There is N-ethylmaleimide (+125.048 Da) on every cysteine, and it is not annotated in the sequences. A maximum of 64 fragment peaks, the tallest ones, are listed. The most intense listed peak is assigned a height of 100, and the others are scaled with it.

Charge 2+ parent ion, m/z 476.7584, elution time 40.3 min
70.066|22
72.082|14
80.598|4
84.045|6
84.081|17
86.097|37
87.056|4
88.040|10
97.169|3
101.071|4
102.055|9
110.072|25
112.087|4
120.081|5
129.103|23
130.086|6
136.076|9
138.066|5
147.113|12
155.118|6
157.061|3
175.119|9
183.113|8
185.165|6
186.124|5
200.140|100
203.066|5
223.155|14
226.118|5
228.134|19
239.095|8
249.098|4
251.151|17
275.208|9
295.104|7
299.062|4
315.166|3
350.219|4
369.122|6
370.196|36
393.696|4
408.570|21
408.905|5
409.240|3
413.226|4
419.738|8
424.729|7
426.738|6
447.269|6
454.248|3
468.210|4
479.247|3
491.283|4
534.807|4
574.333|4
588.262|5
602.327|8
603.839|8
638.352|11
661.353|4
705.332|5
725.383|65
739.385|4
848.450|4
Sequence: NISFSEKK
Assignment confidence: 99%
Modified residues: none
Explained intensity: 49%
Bonds covered: 6 of 7
Order taken from the database: S5-E6
Matched peaks:
70.066|22 ?
72.082|14 ?
80.598|4 ?
84.045|6 imm. E-H2O
84.081|17 imm. K-NH3
86.097|37 imm. L/I
87.056|4 a1
88.040|10 ?
97.169|3 ?
101.071|4 ?
102.055|9 imm. E
110.072|25 ?
112.087|4 ?
120.081|5 imm. F
129.103|23 y1-H2O
130.086|6 y1-NH3
136.076|9 ?
138.066|5 ?
147.113|12 y1
155.118|6 ?
157.061|3 ?
175.119|9 ?
183.113|8 ?
185.165|6 ?
186.124|5 ?
200.140|100 a2
203.066|5 ?
223.155|14 ?
226.118|5 ?
228.134|19 b2
239.095|8 ?
249.098|4 ?
251.151|17 ?
275.208|9 y2
295.104|7 ?
299.062|4 ?
315.166|3 b3
350.219|4 ?
369.122|6 ?
370.196|36 ?
393.696|4 ?
408.570|21 ?
408.905|5 ?
409.240|3 ?
413.226|4 ?
419.738|8 y7(2+)
424.729|7 ?
426.738|6 ?
447.269|6 ?
454.248|3 ?
468.210|4 ?
479.247|3 ?
491.283|4 y4
534.807|4 ?
574.333|4 ?
588.262|5 ?
602.327|8 ?
603.839|8 ?
638.352|11 y5
661.353|4 ?
705.332|5 ?
725.383|65 y6
739.385|4 ?
848.450|4 ?

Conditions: The sample comes from Drosophila melanogaster. enzyme=trypsin. MS instrument: Q Exactive Plus | fragmentation: HCD.